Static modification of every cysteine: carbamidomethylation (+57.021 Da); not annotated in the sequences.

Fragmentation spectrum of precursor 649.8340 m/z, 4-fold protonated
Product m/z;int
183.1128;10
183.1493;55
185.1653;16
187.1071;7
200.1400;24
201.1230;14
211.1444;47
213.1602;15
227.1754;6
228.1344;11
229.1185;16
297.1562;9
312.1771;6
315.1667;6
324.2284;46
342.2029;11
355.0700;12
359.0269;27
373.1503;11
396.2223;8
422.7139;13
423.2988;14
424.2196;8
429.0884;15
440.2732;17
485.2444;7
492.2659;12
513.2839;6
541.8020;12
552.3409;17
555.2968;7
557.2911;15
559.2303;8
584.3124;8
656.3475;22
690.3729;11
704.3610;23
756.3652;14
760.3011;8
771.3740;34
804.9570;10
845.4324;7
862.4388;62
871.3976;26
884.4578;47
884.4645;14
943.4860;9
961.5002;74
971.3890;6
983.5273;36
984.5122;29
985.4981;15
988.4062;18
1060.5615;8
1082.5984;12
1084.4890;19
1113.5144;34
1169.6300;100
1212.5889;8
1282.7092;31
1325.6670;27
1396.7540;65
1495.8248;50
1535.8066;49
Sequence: WGEWSNLDLVNLSVVLDTDKHR [0.99]
Modifications: none | Precursor error: -0.5 ppm | Bond coverage: 16 of 21 | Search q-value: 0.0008 | Order taken from the database: W1-E3, S5-N6, L7-D8, H21-R22
Annotated peaks: y2+ +HR (312.1771), y3+ +K (440.2732), y4+ +D (555.2968), y5+ +T (656.3475), y6+ +D (771.3740), y7+ +L (884.4578), y8+ +V (983.5273), y8++ (492.2659), y9+ +V (1082.5984), y9++ (541.8020), y10+ +S (1169.6300), y11+ +L (1282.7092), y12+ +N (1396.7540), y13+ +V (1495.8248), y14++ +L (804.9570), b3+ +WGE (373.1503), b4+ +W (559.2303), b6+ +SN (760.3011), b8+ +LD (988.4062), y12-NH3++ (690.3729), b8-NH3+ (971.3890), int. SNL-H2O (297.1562), int. SNL (315.1667), int. LDL (342.2029)

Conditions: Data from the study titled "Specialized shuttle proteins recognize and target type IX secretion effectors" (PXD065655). The biological material was derived from Flavobacterium johnsoniae. Experimental condition: strain: CJ1827 (streptomycin-resistant derivative of ATCC 17061); material: cell lysate; medium: Casitone Yeast Extract (CYE); extract: anti-GFP co-immunoprecipitation after DSSO cross-linking. The peptides result from digestion with trypsin. Data were collected on Q Exactive Plus. The software merged each recognised isotope cluster into one peak at charge 1.